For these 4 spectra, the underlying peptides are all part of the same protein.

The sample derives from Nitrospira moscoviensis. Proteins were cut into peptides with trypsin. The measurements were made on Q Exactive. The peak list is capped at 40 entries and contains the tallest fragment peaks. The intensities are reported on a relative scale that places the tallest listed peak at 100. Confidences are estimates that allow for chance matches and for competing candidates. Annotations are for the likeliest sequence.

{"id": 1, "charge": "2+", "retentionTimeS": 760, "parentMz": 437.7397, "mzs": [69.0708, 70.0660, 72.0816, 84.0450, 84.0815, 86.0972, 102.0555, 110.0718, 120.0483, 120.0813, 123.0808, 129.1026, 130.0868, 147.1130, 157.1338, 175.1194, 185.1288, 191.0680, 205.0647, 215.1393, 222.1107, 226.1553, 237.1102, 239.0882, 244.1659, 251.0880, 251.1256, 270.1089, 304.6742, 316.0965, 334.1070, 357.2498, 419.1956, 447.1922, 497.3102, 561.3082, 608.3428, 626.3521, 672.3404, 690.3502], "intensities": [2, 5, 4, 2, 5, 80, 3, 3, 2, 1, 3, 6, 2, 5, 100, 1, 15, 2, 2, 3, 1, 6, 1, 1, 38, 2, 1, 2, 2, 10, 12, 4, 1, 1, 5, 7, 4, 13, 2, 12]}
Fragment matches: 147.11 is y_1 +K, 244.17 is y_2 +P, 357.25 is y_3 +L, 561.31 is y_5 +GM[Oxidation], 690.35 is y_6 +E, 185.13 is b_2 +AI, 129.10 is y_1-H2O, 130.09 is y_1-NH3, 226.16 is y_2-H2O, 497.31 is y_5-CH4SO, 626.35 is y_6-CH4SO, 672.34 is y_6-H2O, 157.13 is a_2, 205.06 is internal-GM[Oxidation], 316.10 is internal-EGM[Oxidation]-H2O, 334.11 is internal-EGM[Oxidation], 447.19 is internal-IEGM[Oxidation], 70.07 is imm P, 84.05 is imm E-H2O, 84.08 is imm K-NH3, 86.10 is imm L/I, 102.06 is imm E
Proposed peptide: AIEGM[Oxidation]LPK
Probability: 0.99

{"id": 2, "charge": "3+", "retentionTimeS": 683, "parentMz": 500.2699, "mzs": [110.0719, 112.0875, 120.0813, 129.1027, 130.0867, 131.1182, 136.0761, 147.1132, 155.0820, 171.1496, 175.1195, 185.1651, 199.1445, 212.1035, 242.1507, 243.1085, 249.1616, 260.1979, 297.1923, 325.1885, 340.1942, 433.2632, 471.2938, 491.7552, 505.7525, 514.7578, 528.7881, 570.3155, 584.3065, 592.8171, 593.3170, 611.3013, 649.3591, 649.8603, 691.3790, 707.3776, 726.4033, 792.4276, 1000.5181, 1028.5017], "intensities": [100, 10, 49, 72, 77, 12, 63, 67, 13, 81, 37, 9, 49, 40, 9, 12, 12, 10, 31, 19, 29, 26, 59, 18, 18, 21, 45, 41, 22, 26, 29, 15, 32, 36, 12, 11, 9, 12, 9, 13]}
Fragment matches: 147.11 is y_1 +K, 260.20 is y_2 +L, 471.29 is y_5 +PGG, 691.38 is y_7 +GY, 792.43 is y_8 +T, 570.32 is b_4, 707.38 is b_5 +H, 1028.50 is b_8 +TGY, 514.76 is b_8 2+, 129.10 is y_1-H2O, 130.09 is y_1-NH3, 505.75 is b_8-H2O 2+, 611.30 is b_11-H2O 2+, 249.16 is a_2, 1000.52 is a_8, 155.08 is internal-PG, 212.10 is internal-PGG, 325.19 is internal-PGGL, 110.07 is imm H, 112.09 is imm R-NH3, 136.08 is imm Y
Proposed peptide: LYRHHTGYPGGLK
Probability: 0.99

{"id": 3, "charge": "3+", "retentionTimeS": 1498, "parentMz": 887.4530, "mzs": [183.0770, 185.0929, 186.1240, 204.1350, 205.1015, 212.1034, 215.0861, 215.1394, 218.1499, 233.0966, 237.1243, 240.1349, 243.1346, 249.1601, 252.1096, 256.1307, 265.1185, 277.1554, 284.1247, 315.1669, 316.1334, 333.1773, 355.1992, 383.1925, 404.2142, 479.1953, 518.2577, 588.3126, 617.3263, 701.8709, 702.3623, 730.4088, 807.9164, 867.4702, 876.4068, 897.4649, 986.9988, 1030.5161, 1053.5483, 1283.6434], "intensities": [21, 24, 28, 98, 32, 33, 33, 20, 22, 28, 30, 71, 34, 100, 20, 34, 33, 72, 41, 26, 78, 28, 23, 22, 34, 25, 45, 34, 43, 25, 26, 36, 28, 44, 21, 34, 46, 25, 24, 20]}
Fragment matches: 204.14 is y_2 +GK, 333.18 is y_3 +E, 404.21 is y_4 +A, 518.26 is y_5 +N, 617.33 is y_6 +V, 730.41 is y_7 +L, 867.47 is y_8 +H, 1053.55 is y_9 +W, 1283.64 is y_11 +ET, 897.46 is y_16 2+, 233.10 is b_2 +MT, 186.12 is y_2-H2O, 315.17 is y_3-H2O, 215.09 is b_2-H2O, 316.13 is b_3-H2O, 479.20 is b_4-H2O, 205.10 is a_2, 215.14 is internal-LE-CO, 237.12 is internal-TY-CO, 243.13 is internal-LE, 249.16 is internal-YL-CO, 265.12 is internal-TY, 277.16 is internal-YL, 284.12 is internal-PAD, 355.20 is internal-EKP, 383.19 is internal-PADV
Proposed peptide: MTTYLEKPADVKETWHLVNAEGK
Probability: 0.99

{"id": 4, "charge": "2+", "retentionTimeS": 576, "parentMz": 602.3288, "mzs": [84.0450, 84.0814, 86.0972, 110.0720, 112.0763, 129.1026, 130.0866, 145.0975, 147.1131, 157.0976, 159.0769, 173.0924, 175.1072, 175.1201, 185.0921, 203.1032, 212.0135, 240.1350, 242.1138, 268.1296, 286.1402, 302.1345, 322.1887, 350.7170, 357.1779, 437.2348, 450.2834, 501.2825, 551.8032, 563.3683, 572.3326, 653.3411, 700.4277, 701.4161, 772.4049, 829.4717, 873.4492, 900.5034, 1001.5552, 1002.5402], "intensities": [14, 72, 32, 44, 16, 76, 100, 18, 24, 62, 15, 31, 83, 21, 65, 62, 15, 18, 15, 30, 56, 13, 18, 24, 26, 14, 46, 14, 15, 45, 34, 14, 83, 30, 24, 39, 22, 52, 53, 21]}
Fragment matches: 147.11 is y_1 +K, 450.28 is y_3 +FR, 563.37 is y_4 +L, 700.43 is y_5 +H, 350.72 is y_5 2+, 829.47 is y_6 +E, 900.50 is y_7 +A, 1001.56 is y_8 +T, 501.28 is y_8 2+, 551.80 is y_9 2+ +T, 203.10 is b_2 +TT, 129.10 is y_1-H2O, 130.09 is y_1-NH3, 185.09 is b_2-H2O, 286.14 is b_3-H2O, 357.18 is b_4-H2O, 175.11 is a_2, 145.10 is internal-TA-CO, 173.09 is internal-TA, 302.13 is internal-TAE, 84.05 is imm E-H2O, 84.08 is imm K-NH3, 86.10 is imm L/I, 110.07 is imm H
Proposed peptide: TTTAEHLFRK
Probability: 0.99

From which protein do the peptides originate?
Large ribosomal subunit protein uL13 (rplM, A0A0K2GC42).

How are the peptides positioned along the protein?
MTTYLEKPADVKETWHLVNAEGK (1-23), LYRHHTGYPGGLK (73-85), TTTAEHLFRK (86-95), AIEGMLPK (104-111).

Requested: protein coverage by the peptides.
38% of the sequence (54 out of 142 residues).